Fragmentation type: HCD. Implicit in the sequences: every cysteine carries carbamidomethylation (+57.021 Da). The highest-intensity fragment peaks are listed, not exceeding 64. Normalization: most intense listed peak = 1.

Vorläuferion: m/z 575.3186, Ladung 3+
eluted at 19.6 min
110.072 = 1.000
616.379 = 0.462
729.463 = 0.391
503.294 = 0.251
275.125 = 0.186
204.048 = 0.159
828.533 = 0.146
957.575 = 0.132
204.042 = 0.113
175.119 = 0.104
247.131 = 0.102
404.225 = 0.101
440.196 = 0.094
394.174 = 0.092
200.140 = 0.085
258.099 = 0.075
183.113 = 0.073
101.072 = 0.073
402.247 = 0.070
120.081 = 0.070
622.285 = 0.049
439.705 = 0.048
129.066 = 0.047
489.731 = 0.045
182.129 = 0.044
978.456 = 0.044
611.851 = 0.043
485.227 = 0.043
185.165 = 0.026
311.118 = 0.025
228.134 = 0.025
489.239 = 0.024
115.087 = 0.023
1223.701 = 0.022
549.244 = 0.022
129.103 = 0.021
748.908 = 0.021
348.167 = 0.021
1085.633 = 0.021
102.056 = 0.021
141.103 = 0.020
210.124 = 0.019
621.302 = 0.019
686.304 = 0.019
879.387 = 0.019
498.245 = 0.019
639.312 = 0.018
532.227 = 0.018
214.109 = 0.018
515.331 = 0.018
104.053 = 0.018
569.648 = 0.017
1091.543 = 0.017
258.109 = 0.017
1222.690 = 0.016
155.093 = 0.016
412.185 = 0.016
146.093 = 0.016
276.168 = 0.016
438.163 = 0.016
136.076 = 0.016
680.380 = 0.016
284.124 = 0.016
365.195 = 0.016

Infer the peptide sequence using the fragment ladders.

The precursor appears at m/z 575.3186 with charge 3+; its neutral mass is 1722.934 Da.

y ions: C-terminus first, starting mass water plus a proton (19.018):
y1 175.119: +156.101 = R
y2 276.168: +101.049 = T
y3 404.225: +128.057 = Q
y4 503.294: +99.069 = V
y5 616.379: +113.085 = L/I
y6 729.463: +113.084 = L/I
y7 828.533: +99.070 = V
y8 957.575: +129.042 = E
y9 1085.633: +128.058 = Q
y10 1222.690: +137.057 = H
Step from the last y ion to MH+: 501.25 = a gap (residues unknown)

Take a proton (1.007) as the start and read the b series from the N-terminus:
b2 228.134: +227.127 = a gap that could be A + R, or L/I + N, or Q + V
b3 365.195: +137.061 = H
b5 639.312: +274.117 = tentatively H + H

Joining the ladders at b 365.195 and y 1222.690: 137.06 = H

So far the sequence reads [gap 227.127]HHHQEVLLVQTR, with masses in place of the unread parts. Each L may be isoleucine.

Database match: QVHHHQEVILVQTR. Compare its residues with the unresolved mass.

227.127 = QV (calculated 227.127)
Calculated mass 1722.928 Da; observed 1722.934 Da.

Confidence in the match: 0.99
Annotation:
  101.072 a1
  102.056 imm E
  110.072 imm H
  175.119 y1
  200.140 a2
  210.124 b2-H2O
  228.134 b2
  247.131 HH-CO internal
  258.109 QE internal
  275.125 HH internal
  276.168 y2
  348.167 b3-NH3
  365.195 b3
  404.225 y3
  412.185 HHH internal
  439.705 b7-H2O^2
  440.196 b7-NH3^2
  485.227 b4-NH3
  489.239 b8-H2O^2
  489.731 b8-NH3^2
  498.245 b8^2
  503.294 y4
  532.227 HHQE internal
  611.851 y10^2
  616.379 y5
  621.302 b5-H2O
  622.285 b5-NH3
  639.312 b5
  680.380 y11^2
  729.463 y6
  748.908 y12^2
  828.533 y7
  879.387 b7-NH3
  957.575 y8
  978.456 b8-NH3
  1085.633 y9
  1091.543 b9-NH3
  1222.690 y10
  1223.701 y10+i